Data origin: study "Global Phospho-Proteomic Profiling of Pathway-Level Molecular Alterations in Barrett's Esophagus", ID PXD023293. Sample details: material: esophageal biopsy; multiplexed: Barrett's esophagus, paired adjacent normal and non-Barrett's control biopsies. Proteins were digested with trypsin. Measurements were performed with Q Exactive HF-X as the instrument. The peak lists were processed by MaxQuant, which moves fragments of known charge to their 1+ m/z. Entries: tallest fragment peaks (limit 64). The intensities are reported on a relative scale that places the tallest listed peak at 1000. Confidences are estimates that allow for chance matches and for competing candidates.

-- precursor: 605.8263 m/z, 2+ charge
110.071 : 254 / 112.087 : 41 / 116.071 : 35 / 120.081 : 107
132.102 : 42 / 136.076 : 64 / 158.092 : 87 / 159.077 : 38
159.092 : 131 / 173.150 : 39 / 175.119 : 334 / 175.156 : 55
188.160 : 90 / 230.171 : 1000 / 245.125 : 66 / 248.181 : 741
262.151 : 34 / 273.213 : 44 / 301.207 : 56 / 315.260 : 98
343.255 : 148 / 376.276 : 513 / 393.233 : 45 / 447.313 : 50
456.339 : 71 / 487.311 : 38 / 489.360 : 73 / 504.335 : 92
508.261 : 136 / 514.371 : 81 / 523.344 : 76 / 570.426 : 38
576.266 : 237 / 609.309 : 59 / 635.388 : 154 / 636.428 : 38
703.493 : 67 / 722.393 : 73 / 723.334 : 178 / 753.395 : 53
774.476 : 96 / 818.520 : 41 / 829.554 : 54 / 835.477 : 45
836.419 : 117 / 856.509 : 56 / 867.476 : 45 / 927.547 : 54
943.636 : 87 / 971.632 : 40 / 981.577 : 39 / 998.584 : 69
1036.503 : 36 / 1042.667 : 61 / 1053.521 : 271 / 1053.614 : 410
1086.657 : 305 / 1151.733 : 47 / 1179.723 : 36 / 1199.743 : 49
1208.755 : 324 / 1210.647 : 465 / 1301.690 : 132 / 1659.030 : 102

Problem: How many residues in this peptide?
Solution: 8 residues in total.

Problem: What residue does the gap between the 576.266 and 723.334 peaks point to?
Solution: The spacing comes out at 147.068. That corresponds to phenylalanine (F), residue mass 147.068.

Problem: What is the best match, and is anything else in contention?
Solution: [+229.1629]-AC[+57.0215]DFLLSR - 0.99

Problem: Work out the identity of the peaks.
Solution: immonium R-NH3 = 112.087; immonium F = 120.081; y1-NH3 = 158.092; y1 = 175.119; tag ion = 230.171; y2-NH3 = 245.125; y2 = 262.151; a1 = 273.213; b1 = 301.207; b3 = 576.266; y5 = 635.388; b4 = 723.334; b5 = 836.419; precursor = 1210.647

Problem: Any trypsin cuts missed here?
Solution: It has none.